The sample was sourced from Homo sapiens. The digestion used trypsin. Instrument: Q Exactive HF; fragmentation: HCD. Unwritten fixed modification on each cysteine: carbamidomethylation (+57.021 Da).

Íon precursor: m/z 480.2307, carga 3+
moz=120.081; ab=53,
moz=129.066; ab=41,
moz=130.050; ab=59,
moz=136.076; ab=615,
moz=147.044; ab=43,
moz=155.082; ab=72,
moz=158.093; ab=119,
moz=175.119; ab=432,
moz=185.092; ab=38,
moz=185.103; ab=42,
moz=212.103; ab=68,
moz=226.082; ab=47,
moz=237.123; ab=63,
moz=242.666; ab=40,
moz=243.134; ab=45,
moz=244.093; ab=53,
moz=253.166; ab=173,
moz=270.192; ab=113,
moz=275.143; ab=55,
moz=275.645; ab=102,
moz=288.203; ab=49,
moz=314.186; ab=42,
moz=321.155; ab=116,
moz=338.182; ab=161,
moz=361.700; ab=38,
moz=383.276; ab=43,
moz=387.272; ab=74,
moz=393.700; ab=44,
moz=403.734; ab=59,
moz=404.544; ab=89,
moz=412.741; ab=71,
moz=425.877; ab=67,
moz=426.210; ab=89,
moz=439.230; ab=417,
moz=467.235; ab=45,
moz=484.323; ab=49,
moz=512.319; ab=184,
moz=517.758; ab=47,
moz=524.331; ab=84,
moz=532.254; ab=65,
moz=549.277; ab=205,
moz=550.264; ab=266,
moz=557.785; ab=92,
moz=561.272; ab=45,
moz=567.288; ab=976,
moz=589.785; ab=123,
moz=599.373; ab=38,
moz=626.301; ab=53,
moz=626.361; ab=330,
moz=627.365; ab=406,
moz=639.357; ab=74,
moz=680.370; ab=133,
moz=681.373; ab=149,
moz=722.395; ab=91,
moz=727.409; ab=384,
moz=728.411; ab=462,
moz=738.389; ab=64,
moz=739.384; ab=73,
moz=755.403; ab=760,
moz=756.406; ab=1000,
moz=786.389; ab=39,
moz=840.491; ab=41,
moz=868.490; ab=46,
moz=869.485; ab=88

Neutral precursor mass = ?
The m/z less the proton mass (1.00728), all multiplied by 3, is 1437.670 Da.

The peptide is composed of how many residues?
Residues: 12.

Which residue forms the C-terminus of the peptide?
Arginine (R)

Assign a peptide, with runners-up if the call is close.
YPGSTFM(+15.99)DHVLR (prob. 99%)

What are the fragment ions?
136.076 = Imm-Y; 175.119 = y1+; 589.785 = y10++; 158.093 = y1-NH3+; 270.192 = y2-H2O+; 557.785 = y10-CH4SO++; 722.395 = y6-CH4SO+; 426.210 = y11+++ M+1; 524.331 = y4+; 639.357 = y5+; 387.272 = y3+; 425.877 = y11+++; 120.081 = Imm-F; 288.203 = y2+; 517.758 = y8++; 467.235 = y7++; 561.272 = y9++; 393.700 = y6++; 786.389 = y6+; 361.700 = y6-CH4SO++